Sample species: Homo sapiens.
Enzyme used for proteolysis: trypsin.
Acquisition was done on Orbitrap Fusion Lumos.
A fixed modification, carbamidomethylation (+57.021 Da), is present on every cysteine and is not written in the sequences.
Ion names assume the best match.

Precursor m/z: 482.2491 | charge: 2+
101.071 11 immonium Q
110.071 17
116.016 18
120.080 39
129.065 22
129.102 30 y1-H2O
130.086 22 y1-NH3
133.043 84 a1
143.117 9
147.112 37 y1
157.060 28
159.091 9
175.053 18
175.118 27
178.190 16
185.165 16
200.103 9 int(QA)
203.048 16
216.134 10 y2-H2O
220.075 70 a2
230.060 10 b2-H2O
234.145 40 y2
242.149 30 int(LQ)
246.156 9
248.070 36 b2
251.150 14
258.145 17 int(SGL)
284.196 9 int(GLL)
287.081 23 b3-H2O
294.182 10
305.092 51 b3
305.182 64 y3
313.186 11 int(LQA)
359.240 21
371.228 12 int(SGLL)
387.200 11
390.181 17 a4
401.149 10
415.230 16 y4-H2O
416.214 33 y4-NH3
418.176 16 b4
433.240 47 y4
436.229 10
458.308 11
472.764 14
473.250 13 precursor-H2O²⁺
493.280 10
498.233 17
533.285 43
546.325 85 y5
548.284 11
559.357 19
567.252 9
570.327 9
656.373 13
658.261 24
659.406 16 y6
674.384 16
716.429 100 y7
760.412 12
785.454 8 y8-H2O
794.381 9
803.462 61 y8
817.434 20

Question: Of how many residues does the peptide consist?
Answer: Its length is 9 residues.

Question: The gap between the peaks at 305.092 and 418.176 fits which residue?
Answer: The residue mass of leucine or isoleucine (L/I) is 113.084, which matches the gap of 113.084.

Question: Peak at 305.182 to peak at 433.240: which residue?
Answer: The residue matching the gap of 128.058 is glutamine (Q), residue mass 128.059.

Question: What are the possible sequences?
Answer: CSGLLQASK
P(correct): 99%
Other possibilities: n/a

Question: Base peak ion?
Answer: At m/z 716.429 the ion is y7, which denotes the last 7 residues (GLLQASK), charge 1+.

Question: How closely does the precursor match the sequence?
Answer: Expected m/z 482.2500; deviation -1.9 ppm.

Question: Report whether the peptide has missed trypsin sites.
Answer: Missed cleavages: none.